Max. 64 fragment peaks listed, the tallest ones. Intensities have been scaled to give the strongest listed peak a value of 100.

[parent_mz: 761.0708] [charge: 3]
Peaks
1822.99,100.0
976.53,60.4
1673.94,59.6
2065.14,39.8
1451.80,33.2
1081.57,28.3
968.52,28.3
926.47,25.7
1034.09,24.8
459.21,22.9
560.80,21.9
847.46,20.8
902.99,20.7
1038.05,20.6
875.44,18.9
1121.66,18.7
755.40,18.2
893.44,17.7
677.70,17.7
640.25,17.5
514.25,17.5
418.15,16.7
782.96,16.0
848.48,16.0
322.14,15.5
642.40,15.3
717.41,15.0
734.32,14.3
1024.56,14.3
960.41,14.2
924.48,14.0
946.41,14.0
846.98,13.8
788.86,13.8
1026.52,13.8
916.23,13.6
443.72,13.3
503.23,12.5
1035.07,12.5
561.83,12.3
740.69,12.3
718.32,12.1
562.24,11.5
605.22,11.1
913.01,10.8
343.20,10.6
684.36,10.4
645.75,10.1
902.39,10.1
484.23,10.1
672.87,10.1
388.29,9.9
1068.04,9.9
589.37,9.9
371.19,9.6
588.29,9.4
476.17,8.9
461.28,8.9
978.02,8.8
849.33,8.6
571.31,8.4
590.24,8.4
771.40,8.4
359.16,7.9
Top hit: TDLEMQIESLKEELAYLKK (90%)
Modified residues: none
Formula: C101H169N23O34S
Theoretical neutral mass: 2280.1923 Da
Mass error: -0.8 ppm
Matched intensity: 39%
Backbone bonds with an ion: 7 of 18
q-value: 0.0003
Protein match: Keratin, type I cytoskeletal 19 (Krt19, P19001)
Protein positions: 201-219
Species: Mus musculus
Fragment ions:
371.19	int. QIE
388.29	y3
459.21	b4
461.28	int. LAYL
590.24	b5
717.41	y12-NH3^2
755.40	prec-NH3^3
902.99	y15-H2O^2
976.53	y16^2
1024.56	y17-NH3^2
1068.04	b18^2
1081.57	y18-H2O^2
1121.66	y9
1673.94	y14-H2O
1822.99	y15
2065.14	y17

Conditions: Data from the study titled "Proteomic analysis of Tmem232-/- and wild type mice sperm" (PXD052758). The origin of the sample is Mus musculus. Sample details: material: sperm from caudal epididymis; time: 8 weeks old; multiplexed genotypes: Tmem232 knockout and wild type. The peptides come from proteins digested with trypsin. MS instrument: timsTOF Pro. Charge deconvolution was applied to those fragments whose charge was readable.